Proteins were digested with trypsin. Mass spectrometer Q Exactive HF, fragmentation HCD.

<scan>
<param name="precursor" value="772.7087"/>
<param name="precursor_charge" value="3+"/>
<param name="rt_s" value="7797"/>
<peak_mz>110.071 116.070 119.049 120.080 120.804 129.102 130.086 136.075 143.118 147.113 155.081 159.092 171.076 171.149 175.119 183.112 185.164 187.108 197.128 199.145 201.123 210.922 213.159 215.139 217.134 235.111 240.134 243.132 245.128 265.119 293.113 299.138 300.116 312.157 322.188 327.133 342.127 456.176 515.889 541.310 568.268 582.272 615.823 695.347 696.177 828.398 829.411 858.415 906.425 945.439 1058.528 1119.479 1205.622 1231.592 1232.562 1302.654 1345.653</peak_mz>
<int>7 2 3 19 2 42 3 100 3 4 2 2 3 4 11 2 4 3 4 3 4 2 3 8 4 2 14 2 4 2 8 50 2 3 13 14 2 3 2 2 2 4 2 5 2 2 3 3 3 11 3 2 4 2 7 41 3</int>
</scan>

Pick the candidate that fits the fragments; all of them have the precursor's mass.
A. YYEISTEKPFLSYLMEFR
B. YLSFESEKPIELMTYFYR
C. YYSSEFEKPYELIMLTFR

Result: A, YYEISTEKPFLSYLMEFR. b and y ions that find a matching peak: 10 for A, 2 for B and 3 for C.

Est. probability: 0.99
Assignments: 136.08 (Y immonium); 299.14 (a2); 1302.65 (y10); 120.08 (F immonium); 327.13 (b2); 322.19 (y2); 175.12 (y1); 945.44 (y7); 215.14 (int EI-CO); 293.11 (int YE); 695.35 (y5); 217.13 (int PF-CO); 201.12 (int IS); 245.13 (int PF); 582.27 (y4); 456.18 (b3); 1058.53 (y8); 858.42 (y6); 243.13 (int EI); 265.12 (int YE-CO); 183.11 (int IS-H2O)